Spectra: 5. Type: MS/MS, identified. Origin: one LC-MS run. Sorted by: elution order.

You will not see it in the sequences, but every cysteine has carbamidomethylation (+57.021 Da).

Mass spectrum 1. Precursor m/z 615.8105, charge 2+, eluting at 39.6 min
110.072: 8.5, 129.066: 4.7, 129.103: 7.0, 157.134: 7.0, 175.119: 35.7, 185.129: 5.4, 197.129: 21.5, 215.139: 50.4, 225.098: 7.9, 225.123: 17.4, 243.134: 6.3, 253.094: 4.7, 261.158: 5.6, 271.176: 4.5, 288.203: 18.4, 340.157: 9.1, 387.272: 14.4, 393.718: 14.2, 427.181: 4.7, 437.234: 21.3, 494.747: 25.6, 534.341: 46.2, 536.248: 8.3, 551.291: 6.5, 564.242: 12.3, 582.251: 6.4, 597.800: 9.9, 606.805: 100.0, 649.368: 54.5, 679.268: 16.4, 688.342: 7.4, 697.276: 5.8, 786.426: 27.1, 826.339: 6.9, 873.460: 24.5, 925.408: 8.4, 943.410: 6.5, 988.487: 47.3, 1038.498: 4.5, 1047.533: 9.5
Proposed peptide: EIDSHN[Deamidated]FVIR [near certain, 99%]
Error: +1.9 ppm
Bond coverage: 9 of 9
Taxon: Homo sapiens
Precursor neutral mass: 1229.606 Da
Fragment matches:
175.119: y1
288.203: y2
387.272: y3
534.341: y4
649.368: y5
786.426: y6
393.718: y6^2
873.460: y7
437.234: y7^2
988.487: y8
494.747: y8^2
551.291: y9^2
243.134: b2
582.251: b5
697.276: b6
943.410: b8
271.176: y2-NH3
225.123: b2-H2O
427.181: b4-H2O
564.242: b5-H2O
679.268: b6-H2O
826.339: b7-H2O
925.408: b8-H2O
1038.498: b9-H2O
215.139: a2
606.805: precursor-H2O^2
225.098: int. SH
253.094: int. HN[Deamidated]
110.072: imm H

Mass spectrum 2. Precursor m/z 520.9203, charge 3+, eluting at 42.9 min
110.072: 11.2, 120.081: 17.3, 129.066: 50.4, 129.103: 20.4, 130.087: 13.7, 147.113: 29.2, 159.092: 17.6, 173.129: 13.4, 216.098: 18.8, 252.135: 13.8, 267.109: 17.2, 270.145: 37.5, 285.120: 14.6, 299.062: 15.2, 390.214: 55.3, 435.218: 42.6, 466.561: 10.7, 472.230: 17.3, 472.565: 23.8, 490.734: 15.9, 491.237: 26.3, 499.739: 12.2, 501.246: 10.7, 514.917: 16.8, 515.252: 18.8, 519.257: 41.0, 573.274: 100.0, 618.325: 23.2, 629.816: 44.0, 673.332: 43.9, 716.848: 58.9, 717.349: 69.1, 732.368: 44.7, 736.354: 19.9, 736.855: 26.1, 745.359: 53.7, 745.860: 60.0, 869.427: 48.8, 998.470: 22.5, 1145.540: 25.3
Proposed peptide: AGSSIFQ[Deamidated]HNVEGWK [near certain, 99%]
Error: +1.4 ppm
Bond coverage: 12 of 13
Taxon: Homo sapiens
Precursor neutral mass: 1559.739 Da
Fragment matches:
147.113: y1
390.214: y3
519.257: y4
618.325: y5
732.368: y6
869.427: y7
435.218: y7^2
998.470: y8
499.739: y8^2
1145.540: y9
573.274: y9^2
629.816: y10^2
673.332: y11^2
716.848: y12^2
745.359: y13^2
129.066: b2
216.098: b3
129.103: y1-H2O
130.087: y1-NH3
501.246: y4-H2O
490.734: y8-H2O^2
736.354: y13-H2O^2
285.120: b4-H2O
514.917: precursor-H2O^3
267.109: int. Q[Deamidated]H
110.072: imm H
120.081: imm F
159.092: imm W
515.252: precursor-H2O^3 M+1
717.349: y12^2 M+1
736.855: y13-H2O^2 M+1
745.860: y13^2 M+1

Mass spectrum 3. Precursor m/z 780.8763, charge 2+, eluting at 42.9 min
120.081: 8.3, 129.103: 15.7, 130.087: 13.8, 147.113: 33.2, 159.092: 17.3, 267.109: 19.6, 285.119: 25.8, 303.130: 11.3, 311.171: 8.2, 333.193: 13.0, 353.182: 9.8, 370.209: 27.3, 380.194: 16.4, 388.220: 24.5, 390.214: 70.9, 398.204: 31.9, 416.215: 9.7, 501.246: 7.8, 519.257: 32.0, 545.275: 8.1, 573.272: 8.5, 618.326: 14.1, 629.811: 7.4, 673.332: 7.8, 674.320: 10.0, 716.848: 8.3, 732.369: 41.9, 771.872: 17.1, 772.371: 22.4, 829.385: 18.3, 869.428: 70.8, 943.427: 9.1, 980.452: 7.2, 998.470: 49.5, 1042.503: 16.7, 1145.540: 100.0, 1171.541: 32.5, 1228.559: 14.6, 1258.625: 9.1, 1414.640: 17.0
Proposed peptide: AGSSIFQ[Deamidated]HNVEGWK [near certain, 99%]
Error: +0.8 ppm
Bond coverage: 12 of 13
Taxon: Homo sapiens
Precursor neutral mass: 1559.738 Da
Fragment matches:
147.113: y1
333.193: y2
390.214: y3
519.257: y4
618.326: y5
732.369: y6
869.428: y7
998.470: y8
1145.540: y9
573.272: y9^2
1258.625: y10
629.811: y10^2
673.332: y11^2
716.848: y12^2
303.130: b4
416.215: b5
829.385: b8
943.427: b9
1042.503: b10
1171.541: b11
1228.559: b12
1414.640: b13
129.103: y1-H2O
130.087: y1-NH3
501.246: y4-H2O
980.452: y8-H2O
285.119: b4-H2O
398.204: b5-H2O
545.275: b6-H2O
674.320: b7-H2O
388.220: a5
771.872: precursor-H2O^2
267.109: int. Q[Deamidated]H
120.081: imm F
159.092: imm W
772.371: precursor-H2O^2 M+1

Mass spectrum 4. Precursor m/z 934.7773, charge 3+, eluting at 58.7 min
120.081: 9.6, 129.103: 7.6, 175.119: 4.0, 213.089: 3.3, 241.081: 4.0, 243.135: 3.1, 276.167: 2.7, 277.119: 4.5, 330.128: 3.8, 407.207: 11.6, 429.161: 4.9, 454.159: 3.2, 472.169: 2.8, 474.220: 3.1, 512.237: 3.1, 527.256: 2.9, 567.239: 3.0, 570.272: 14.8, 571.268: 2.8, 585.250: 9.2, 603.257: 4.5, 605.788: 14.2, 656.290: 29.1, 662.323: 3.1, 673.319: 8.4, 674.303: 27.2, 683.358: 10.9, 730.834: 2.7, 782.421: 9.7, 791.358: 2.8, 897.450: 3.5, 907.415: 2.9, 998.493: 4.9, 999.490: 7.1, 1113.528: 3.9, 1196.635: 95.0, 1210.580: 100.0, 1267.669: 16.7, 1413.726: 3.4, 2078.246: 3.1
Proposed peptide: GTKQEEFESIEEALPDTDVLYMTR isolated at M+1 [very likely, 85%]
Bond coverage: 11 of 23
Taxon: Homo sapiens
Precursor neutral mass: 2801.310 Da (M+1 peak)
Fragment matches:
175.119: y1
276.167: y2
407.207: y3
570.272: y4
683.358: y5
782.421: y6
897.450: y7
998.493: y8
1113.528: y9
1210.580: y10
605.788: y10^2
673.319: b6
656.290: b6-NH3
730.834: b13-H2O^2
213.089: int. PD
243.135: int. IE
277.119: int. EF
330.128: int. EEA
429.161: int. PDTD
120.081: imm F
999.490: y8 M+1

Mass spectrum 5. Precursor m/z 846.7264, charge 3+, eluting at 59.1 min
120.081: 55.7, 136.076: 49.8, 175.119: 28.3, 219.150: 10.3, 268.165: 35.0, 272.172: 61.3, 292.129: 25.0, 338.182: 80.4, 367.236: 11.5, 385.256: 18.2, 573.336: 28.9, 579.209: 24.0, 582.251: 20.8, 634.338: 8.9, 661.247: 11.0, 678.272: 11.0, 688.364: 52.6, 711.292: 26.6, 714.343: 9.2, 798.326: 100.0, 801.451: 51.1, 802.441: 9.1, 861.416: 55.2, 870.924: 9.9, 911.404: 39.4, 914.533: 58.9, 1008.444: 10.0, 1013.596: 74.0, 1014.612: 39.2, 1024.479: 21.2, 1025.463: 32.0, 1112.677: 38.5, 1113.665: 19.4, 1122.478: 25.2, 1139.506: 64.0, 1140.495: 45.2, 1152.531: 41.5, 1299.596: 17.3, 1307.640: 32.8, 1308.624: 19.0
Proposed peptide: LDREEAFYQFVNNLSEEDYR isolated at M+1 [very likely, 90%]
Bond coverage: 13 of 19
Taxon: Homo sapiens
Precursor neutral mass: 2537.157 Da (M+1 peak)
Fragment matches:
175.119: y1
338.182: y2
582.251: y4
711.292: y5
798.326: y6
911.404: y7
1025.463: y8
1139.506: y9
714.343: b6
861.416: b7
1024.479: b8
1152.531: b9
1299.596: b10
1008.444: y8-NH3
1122.478: y9-NH3
292.129: int. YQ
120.081: imm F
136.076: imm Y

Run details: Species of origin: Homo sapiens. The digesting enzyme was trypsin. Fragmentation was carried out by HCD.